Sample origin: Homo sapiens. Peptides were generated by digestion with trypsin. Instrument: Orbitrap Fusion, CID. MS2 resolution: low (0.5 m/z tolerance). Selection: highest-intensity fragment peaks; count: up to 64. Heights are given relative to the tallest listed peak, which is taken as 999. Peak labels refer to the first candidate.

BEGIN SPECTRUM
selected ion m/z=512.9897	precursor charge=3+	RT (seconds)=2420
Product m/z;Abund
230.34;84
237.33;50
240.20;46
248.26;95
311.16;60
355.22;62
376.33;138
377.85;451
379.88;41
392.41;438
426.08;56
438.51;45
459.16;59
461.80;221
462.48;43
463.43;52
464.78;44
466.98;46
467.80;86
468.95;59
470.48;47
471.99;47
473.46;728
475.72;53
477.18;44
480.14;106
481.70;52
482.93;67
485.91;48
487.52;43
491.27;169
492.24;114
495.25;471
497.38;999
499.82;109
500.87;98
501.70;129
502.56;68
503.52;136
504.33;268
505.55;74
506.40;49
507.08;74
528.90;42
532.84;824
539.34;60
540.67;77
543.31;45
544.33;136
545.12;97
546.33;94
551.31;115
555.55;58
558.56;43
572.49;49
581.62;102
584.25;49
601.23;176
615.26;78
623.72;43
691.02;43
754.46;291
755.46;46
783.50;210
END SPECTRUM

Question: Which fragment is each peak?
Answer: 376.33 -> y1; 377.85 -> b5++; 392.41 -> y6++; 461.80 -> b7++; 473.46 -> y2; 497.38 -> b8++; 532.84 -> b9++; 544.33 -> y3; 581.62 -> b10++; 754.46 -> b5; 755.46 -> b5 M+1; 783.50 -> y6

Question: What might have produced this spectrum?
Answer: [TMT6plex]-SPAVK[Acetyl]PAAAPK[TMT6plex]
Assignment confidence: very strong
Alternative assignments: nothing close

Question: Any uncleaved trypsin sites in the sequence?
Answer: Zero missed sites.

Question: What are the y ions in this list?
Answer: y1, y2, y3 and y6.

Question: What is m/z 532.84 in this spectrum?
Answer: The ion b9++ accounts for m/z 532.84: the first 9 residues (SPAVKPAAA), charge 2+.